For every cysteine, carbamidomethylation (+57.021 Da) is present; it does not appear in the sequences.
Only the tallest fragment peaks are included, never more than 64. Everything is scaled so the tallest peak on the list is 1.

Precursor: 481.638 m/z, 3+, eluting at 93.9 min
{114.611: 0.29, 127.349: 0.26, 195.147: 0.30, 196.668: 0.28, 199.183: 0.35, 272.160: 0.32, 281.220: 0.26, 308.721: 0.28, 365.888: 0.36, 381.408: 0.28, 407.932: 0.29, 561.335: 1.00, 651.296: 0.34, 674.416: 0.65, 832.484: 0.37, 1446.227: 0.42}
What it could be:
1. ILSALLSAISSIVR: 60%
2. something unlisted: 40%
Observed mass: 1441.892 Da
Annotated peaks:
199.18,a2
272.16,internal-LSA
561.34,y5
674.42,y6
832.48,y8

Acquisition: Digestion: trypsin. Ion dissociation was performed by HCD.